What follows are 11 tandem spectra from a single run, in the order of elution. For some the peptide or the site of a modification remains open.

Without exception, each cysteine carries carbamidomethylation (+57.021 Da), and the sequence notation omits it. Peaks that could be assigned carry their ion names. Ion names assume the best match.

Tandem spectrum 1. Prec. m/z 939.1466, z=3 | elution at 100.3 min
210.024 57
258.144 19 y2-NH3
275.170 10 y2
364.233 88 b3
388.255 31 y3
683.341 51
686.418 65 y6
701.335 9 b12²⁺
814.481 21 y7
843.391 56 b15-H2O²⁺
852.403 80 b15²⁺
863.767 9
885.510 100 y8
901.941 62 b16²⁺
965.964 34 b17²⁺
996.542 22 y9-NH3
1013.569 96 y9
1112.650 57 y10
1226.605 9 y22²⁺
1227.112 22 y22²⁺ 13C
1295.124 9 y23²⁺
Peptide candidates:
#1 IIHLEQQHEGSESSQVQAQGQLLQK [90%]
From protein: ABC-type transport auxiliary lipoprotein component domain-containing protein (PP_4911, Q88DB6)
Position in protein: 171-195

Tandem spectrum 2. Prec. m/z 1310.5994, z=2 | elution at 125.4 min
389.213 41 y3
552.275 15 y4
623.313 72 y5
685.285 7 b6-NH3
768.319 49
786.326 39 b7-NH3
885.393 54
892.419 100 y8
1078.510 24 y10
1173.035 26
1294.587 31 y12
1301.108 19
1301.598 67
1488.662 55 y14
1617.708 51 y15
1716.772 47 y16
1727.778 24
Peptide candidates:
#1 [Gln->pyro-Glu]-QYPQTTTTVEGHTDSVGPDAYNQK [90%]

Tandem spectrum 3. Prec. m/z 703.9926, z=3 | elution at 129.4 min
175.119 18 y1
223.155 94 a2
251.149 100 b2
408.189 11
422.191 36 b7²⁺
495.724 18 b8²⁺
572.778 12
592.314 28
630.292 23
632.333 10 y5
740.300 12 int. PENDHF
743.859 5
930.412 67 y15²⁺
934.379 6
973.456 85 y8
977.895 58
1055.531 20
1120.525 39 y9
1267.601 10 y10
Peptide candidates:
#1 HLPENDHFFPEDQITDR [90%]
From protein: GTPase Era (era, Q88MY4)
Position in protein: 175-191

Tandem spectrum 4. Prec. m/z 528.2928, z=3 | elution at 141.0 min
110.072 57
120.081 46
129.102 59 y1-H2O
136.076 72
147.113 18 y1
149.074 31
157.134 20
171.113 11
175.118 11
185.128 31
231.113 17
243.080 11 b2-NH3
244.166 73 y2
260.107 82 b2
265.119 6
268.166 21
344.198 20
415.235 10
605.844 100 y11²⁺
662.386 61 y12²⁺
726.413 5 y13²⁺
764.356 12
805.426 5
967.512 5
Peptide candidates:
#1 MQLPAELRAEVTPK [90%]
From protein: ATP-dependent protease ATPase subunit HslU (hslU, Q88D27)
Position in protein: 37-50

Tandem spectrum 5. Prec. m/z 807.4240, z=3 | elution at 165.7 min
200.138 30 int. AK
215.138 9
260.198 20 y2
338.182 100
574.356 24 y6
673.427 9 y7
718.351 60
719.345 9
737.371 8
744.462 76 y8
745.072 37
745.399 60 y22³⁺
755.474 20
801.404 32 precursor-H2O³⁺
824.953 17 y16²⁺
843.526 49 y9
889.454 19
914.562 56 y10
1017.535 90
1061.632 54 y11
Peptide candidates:
#1 ADAKGDVDLACDKFAVAVGSGILK [50%]
#2 ADAKGNVDLACDKFAVAVGSGILK with an M+1 precursor [40%]

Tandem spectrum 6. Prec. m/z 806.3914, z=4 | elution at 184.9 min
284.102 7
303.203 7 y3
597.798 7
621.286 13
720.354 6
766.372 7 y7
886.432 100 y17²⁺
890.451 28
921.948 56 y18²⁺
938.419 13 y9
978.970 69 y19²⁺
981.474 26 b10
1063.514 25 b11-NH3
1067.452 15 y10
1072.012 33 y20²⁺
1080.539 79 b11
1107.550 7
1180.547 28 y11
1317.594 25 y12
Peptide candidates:
#1 FKGTAGQSFGVWNAGGLNLHLEGDANDYVGK [90%]
From protein: Glutamate synthase [NADPH] large chain (gltB, Q88CV4)
Position in protein: 1270-1300

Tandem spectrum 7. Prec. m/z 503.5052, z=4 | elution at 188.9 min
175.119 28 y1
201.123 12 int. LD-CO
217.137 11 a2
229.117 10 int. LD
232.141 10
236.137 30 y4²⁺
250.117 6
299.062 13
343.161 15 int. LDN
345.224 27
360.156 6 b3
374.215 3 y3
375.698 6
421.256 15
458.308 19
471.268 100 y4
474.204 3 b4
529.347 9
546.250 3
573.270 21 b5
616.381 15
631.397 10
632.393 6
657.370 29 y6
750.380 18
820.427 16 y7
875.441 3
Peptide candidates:
#1 MLDNVIDINYYSVPQAR [99%]
From protein: Ribonucleoside-diphosphate reductase (nrdA, Q88NM8)
Position in protein: 633-649

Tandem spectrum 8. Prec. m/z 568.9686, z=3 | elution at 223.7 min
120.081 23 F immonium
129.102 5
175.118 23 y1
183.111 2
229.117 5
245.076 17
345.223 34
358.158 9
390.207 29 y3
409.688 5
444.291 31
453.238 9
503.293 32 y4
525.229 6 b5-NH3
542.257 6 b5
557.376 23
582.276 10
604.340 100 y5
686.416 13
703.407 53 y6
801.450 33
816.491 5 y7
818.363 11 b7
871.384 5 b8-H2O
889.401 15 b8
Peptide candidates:
#1 QVQDAFEALVTLTNR [99%]
From protein: Outer membrane efflux protein (PP_4923, Q88DA4)
Position in protein: 205-219

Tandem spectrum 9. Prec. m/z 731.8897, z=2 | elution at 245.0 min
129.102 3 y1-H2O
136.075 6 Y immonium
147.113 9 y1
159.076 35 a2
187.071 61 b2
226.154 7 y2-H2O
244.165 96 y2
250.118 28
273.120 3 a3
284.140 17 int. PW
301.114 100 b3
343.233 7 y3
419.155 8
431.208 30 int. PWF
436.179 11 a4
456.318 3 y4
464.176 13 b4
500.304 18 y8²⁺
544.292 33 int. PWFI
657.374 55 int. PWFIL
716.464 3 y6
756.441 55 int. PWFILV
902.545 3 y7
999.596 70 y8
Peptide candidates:
#1 DANYPWFILVPK [99%]
From protein: HIT domain-containing protein (PP_1207, Q88NK0)
Position in protein: 28-39

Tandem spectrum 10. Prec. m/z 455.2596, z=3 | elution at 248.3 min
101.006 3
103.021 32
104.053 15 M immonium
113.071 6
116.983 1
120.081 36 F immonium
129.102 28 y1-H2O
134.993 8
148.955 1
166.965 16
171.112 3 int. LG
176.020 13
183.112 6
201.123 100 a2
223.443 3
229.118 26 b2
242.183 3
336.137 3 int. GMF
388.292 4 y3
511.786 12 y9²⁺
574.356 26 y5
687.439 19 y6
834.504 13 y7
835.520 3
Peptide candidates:
#1 DLLGMFIGELKK [99%]
From protein: DnaK protein (PP_4849, Q88DH6)
Position in protein: 100-111

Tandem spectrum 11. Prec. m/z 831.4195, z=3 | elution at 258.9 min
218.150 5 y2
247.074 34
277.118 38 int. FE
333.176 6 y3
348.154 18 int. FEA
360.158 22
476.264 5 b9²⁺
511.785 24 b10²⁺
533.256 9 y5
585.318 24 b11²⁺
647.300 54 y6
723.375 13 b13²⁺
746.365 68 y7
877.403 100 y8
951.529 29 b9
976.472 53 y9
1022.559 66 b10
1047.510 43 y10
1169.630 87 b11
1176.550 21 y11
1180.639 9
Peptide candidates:
#1 LAALRDPVDAFFEAVMVNAEDAK [99%]
From protein: Glycine--tRNA ligase beta subunit (glyS, Q88RR9)
Position in protein: 636-658

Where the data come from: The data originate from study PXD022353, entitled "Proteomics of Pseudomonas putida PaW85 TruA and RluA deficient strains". Source organism: Pseudomonas putida KT2440. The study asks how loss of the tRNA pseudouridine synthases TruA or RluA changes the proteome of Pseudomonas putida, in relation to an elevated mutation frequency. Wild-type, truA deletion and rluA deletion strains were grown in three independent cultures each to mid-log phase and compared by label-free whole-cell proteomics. Protease: trypsin. Instrument: LTQ Orbitrap XL.